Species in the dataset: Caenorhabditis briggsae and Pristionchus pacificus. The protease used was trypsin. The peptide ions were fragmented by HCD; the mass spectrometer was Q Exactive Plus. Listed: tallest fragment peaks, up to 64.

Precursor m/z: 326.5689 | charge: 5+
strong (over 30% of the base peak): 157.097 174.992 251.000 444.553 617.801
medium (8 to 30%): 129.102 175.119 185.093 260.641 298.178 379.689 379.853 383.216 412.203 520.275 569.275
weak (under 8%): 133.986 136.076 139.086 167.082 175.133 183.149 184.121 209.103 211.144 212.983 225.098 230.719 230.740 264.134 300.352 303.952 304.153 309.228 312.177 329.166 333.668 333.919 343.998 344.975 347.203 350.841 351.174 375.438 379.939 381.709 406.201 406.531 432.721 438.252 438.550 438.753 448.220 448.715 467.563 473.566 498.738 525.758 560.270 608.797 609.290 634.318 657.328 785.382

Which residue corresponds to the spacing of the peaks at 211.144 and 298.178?
The peaks are 87.034 apart, matching serine (S) with residue mass 87.032.

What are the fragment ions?
175.119: y1 | 312.177: y2 | 383.216: y3 | 520.275: y4 | 260.641: y4^2 | 657.328: y5 | 329.166: y5^2 | 525.758: y8^2 | 350.841: y8^3 | 569.275: y9^2 | 379.853: y9^3 | 617.801: y10^2 | 412.203: y10^3 | 444.553: y11^3 | 473.566: y12^3 | 303.952: y13^5 | 211.144: b2 | 298.178: b3 | 448.715: y7-NH3^2 | 560.270: y9-H2O^2 | 608.797: y10-H2O^2 | 609.290: y10-NH3^2 | 183.149: a2 | 304.153: y13^5 M+1

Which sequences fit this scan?
LPSPPSHQQHHAHR, secure, 99%